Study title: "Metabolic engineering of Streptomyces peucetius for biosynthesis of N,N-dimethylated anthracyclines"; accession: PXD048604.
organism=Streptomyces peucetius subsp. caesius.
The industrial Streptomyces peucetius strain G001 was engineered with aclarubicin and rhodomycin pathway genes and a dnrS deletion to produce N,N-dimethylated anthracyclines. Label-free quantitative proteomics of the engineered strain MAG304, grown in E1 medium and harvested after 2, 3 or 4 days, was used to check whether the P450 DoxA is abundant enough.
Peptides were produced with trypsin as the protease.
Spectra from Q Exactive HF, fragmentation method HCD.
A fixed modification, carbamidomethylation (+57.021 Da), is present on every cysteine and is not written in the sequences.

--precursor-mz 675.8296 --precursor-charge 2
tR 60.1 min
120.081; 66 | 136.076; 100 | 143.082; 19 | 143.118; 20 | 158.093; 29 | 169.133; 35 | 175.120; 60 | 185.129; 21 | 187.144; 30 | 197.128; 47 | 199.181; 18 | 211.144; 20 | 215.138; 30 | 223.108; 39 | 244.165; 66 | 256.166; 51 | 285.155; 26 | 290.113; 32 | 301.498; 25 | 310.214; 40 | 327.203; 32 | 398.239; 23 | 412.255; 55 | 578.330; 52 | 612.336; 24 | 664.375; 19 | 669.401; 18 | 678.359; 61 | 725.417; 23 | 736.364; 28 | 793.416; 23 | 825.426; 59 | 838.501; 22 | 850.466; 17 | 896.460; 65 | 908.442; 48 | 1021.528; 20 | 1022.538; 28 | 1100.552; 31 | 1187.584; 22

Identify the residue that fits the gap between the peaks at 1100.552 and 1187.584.
That is a gap of 87.032, so it matches serine (S) (residue mass 87.032).

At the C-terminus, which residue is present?
It is arginine (R).

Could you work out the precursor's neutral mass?
It comes to 1349.645 Da, via (m/z − 1.00728) × 2.

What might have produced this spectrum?
YSGFAFGFGIER (prob. 99%)

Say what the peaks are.
136.076 imm Y, 120.081 imm F, 896.460 y8, 678.359 y6, 175.120 y1, 825.426 y7, 223.108 a2, 290.113 b3-H2O, 1100.552 y10, 158.093 y1-NH3, 1187.584 y11

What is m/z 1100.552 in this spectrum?
The ion observed at m/z 1100.552 is y10. It represents the last 10 residues (GFAFGFGIER), charge 1+.

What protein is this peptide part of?
Phenylalanine--tRNA ligase alpha subunit (pheS, A0ABY6I2P5), residues 333 to 344.

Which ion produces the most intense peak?
At m/z 136.076: imm Y, corresponding to the immonium ion of tyrosine.